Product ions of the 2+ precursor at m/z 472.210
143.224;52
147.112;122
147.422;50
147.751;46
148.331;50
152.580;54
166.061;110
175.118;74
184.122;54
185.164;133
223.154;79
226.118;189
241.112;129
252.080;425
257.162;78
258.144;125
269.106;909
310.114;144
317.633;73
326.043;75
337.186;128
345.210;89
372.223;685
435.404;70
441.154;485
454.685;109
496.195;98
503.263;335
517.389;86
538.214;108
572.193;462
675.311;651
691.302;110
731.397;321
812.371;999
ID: MHGDMPQK (0.99)
Mods: none | Chemical formula: C38H62N12O12S2 | Calculated monoisotopic mass: 942.4052 Da | Share of listed intensity explained: 69% | Bond coverage: 5 of 7 | Neutral mass: 942.405 Da | Cleavage: one end was not made by the enzyme | Order not fixed by the main ion series: G3-D4, P6-Q7
Marked peaks:
143.224;52 = unassigned
147.112;122 = y1
147.422;50 = unassigned
147.751;46 = unassigned
148.331;50 = unassigned
152.580;54 = unassigned
166.061;110 = unassigned
175.118;74 = unassigned
184.122;54 = unassigned
185.164;133 = unassigned
223.154;79 = unassigned
226.118;189 = PQ internal
241.112;129 = a2
252.080;425 = unassigned
257.162;78 = y2-H2O
258.144;125 = y2-NH3
269.106;909 = b2
310.114;144 = HGD internal
317.633;73 = unassigned
326.043;75 = unassigned
337.186;128 = unassigned
345.210;89 = unassigned
372.223;685 = y3
435.404;70 = unassigned
441.154;485 = b4
454.685;109 = unassigned
496.195;98 = unassigned
503.263;335 = y4
517.389;86 = unassigned
538.214;108 = unassigned
572.193;462 = b5
675.311;651 = y6
691.302;110 = unassigned
731.397;321 = unassigned
812.371;999 = y7

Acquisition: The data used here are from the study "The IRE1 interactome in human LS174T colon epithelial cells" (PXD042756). The sample originates from Homo sapiens. Experimental condition: strain: LS174T; material: colon epithelial cell line. Cleavage enzyme: trypsin. Run on Q Exactive. Fragment peaks have been charge-reduced to 1+ wherever their charge could be determined.